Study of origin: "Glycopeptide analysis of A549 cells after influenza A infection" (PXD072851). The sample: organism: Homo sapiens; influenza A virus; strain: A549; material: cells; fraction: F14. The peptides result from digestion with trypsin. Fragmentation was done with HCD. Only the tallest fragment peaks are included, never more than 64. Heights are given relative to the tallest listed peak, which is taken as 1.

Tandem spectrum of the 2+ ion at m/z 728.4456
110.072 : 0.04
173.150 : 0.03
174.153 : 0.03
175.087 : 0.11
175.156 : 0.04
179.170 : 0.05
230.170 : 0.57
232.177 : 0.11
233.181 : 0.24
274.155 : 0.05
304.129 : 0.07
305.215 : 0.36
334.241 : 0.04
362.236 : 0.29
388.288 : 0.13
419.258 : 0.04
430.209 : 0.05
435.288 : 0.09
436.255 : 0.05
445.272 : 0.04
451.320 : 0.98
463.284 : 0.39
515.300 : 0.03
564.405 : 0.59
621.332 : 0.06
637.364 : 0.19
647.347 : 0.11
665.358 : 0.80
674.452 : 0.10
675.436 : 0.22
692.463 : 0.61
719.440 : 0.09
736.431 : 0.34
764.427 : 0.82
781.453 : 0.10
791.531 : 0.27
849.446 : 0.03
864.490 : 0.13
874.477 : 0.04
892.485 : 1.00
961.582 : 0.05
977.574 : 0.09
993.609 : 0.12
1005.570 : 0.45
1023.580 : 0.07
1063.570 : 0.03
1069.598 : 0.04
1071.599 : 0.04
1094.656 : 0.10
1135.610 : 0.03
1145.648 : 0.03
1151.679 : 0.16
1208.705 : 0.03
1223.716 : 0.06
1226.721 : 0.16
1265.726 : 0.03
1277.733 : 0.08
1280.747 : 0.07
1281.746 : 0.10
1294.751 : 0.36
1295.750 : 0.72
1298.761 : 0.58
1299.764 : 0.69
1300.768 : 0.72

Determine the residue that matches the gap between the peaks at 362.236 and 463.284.
The distance between the peaks is 101.048, which fits the residue mass of threonine (T), 101.048.

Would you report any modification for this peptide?
Affirmative: a TMTpro tag on the N-terminus, oxidation on W3 and a TMTpro tag on K7.

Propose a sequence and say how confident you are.
[TMTpro]-GTW[Oxidation]VQLK[TMTpro]
Confidence: fairly confident

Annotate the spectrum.
304.129 [TW[Oxidation] internal], 305.215 [tag ion], 334.241 [a1], 362.236 [b1], 430.209 [W[Oxidation]VQ internal], 435.288 [a2], 445.272 [b2-H2O], 451.320 [y1], 463.284 [b2], 564.405 [y2], 637.364 [a3], 647.347 [b3-H2O], 665.358 [b3], 674.452 [y3-H2O], 675.436 [y3-NH3], 692.463 [y3], 719.440 [precursor-H2O++], 736.431 [a4], 764.427 [b4], 791.531 [y4], 864.490 [a5], 874.477 [b5-H2O], 892.485 [b5], 977.574 [a6], 993.609 [y5], 1005.570 [b6], 1094.656 [y6]